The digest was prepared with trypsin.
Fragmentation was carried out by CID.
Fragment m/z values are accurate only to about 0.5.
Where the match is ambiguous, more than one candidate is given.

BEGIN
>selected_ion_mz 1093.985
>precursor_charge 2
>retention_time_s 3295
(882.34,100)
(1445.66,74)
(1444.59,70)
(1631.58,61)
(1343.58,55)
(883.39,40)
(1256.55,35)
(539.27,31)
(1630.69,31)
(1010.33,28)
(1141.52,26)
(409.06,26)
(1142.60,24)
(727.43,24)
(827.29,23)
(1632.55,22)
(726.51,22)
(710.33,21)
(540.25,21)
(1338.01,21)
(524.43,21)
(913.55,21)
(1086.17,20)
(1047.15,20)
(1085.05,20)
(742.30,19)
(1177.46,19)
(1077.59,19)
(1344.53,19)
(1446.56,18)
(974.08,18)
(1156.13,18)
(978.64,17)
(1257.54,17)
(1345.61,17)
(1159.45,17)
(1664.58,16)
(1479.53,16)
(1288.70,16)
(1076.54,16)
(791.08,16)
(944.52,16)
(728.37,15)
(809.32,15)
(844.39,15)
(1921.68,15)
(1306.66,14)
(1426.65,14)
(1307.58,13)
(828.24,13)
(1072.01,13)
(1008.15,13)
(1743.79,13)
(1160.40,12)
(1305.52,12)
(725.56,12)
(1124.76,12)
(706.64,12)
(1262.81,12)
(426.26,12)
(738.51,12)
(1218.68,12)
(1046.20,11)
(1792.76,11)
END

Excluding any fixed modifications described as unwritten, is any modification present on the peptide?
Yes, this peptide has a heavy SILAC label on K19.

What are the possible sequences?
DNLTLWTSDMQGDGEEQNK(+6.02) [very high]

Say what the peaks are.
524.43 y4, 710.33 y6, 882.34 y8, 1010.33 y9, 1141.52 y10, 1256.55 y11, 1343.58 y12, 1444.59 y13, 1630.69 y14, 1743.79 y15, 844.39 b7, 1177.46 b10, 1305.52 b11, 1792.76 b16, 1426.65 y13-H2O, 426.26 b4-H2O, 539.27 b5-H2O, 726.51 b6-NH3, 913.55 b8-H2O, 1159.45 b10-H2O, 1085.05 parent-H2O++, 883.39 y8 isotope, 1160.40 b10-H2O isotope, 1257.54 y11 isotope, 1344.53 y12 isotope, 1445.66 y13 isotope

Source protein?
14-3-3 protein epsilon (Ywhae, P62259), residues 226 to 244.

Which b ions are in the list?
b7, b10, b11 and b16.

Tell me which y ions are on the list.
y4, y6, y8, y9, y10, y11, y12, y13, y14 and y15.

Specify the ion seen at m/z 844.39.
You are looking at b7 at m/z 844.39, which corresponds to the first 7 residues (DNLTLWT), charge 1+.